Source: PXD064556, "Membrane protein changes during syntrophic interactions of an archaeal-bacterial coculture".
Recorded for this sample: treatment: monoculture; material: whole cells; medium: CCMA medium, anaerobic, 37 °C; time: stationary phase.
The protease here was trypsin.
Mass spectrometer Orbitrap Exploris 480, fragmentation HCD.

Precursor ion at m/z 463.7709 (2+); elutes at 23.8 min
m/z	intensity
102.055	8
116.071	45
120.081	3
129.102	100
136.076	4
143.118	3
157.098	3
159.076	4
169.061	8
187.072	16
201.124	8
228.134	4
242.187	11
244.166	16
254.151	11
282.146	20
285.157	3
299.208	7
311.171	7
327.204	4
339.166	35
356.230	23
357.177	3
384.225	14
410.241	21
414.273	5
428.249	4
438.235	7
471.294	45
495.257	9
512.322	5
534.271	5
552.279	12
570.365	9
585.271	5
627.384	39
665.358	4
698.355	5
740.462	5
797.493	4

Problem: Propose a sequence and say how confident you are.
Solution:
1. EGLGVGGLKP (confidence 0.99)

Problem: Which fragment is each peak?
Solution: y_1 at 116.071; y_2 at 244.166; y_4 at 414.273; y_5 at 471.294; y_6 at 570.365; y_7 at 627.384; y_8 at 740.462; y_9 at 797.493; b_2 at 187.072; b_4 at 357.177; b_2-H2O at 169.061; b_3-H2O at 282.146; b_4-H2O at 339.166; b_5-H2O at 438.235; b_6-H2O at 495.257; b_7-H2O at 552.279; b_8-H2O at 665.358; a_1 at 102.055; a_2 at 159.076; int. GV-CO at 129.102; int. GV at 157.098; int. GLG at 228.134; int. LK at 242.187; int. GLK at 299.208; int. GLGV at 327.204; int. GGLK at 356.230

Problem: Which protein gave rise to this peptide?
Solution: N-acetyl-gamma-glutamyl-phosphate reductase (argC, Q6M102, Methanococcus maripaludis), residues 334 to 343.

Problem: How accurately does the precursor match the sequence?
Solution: Error in ppm: +4.3 (calculated m/z 463.7689).